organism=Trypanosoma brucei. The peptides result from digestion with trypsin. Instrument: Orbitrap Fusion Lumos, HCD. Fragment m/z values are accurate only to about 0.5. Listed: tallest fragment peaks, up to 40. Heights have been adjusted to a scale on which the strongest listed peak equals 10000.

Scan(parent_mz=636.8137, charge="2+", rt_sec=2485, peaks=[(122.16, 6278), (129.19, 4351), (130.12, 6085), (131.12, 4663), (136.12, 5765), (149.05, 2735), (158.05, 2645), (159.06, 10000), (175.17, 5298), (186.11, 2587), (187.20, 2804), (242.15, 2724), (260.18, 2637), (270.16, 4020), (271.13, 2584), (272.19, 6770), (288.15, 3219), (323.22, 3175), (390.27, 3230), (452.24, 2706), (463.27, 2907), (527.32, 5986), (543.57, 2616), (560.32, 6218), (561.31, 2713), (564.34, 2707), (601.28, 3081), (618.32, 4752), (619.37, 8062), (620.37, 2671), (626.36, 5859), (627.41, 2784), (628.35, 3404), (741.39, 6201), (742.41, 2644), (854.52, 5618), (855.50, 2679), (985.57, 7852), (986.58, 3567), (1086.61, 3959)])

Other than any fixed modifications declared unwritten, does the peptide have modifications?
None.

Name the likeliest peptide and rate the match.
WTMLDVHSQR, probability 99%

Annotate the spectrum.
- y1-NH3, 158.05
- y1, 175.17
- a2, 260.18
- b2-H2O, 270.16
- b2, 288.15
- y3, 390.27
- y4, 527.32
- y5, 626.36
- y5 isotope, 627.41
- y6, 741.39
- y6 isotope, 742.41
- y7, 854.52
- y7 isotope, 855.50
- y8, 985.57
- y8 isotope, 986.58
- y9, 1086.61

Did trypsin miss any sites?
Count: 0.